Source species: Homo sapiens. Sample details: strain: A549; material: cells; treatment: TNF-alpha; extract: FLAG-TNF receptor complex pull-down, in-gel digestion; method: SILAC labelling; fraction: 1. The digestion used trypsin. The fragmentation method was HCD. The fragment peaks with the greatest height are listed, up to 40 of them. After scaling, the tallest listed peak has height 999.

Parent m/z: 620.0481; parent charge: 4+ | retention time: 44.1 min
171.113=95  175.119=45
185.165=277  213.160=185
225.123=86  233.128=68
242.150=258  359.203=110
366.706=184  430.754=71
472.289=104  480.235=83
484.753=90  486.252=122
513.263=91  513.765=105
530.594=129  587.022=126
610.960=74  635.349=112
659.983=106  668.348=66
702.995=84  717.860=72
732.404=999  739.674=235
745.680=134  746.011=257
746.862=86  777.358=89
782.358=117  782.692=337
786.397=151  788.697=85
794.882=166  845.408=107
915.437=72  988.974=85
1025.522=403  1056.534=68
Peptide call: IQEEFEEHEENTTKPYLPSR isolated at M+1
Probability correct: 90%
Mods: none
Formula: C108H162N28O39
Backbone bonds with an ion: 11 of 19
Protein's organism: Homo sapiens
Precursor neutral mass: 2476.163 Da (M+1 peak)
Fragment ions:
m/z 732.404: y6+
m/z 242.150: b2+
m/z 746.011: y18+++ isotope
m/z 366.706: y6++
m/z 786.397: y13++
m/z 745.680: y18+++
m/z 635.349: y5+
m/z 359.203: y3+
m/z 472.289: y4+
m/z 225.123: b2-NH3+
m/z 988.974: y16++
m/z 717.860: y12++
m/z 915.437: y15++
m/z 430.754: y7++
m/z 175.119: y1+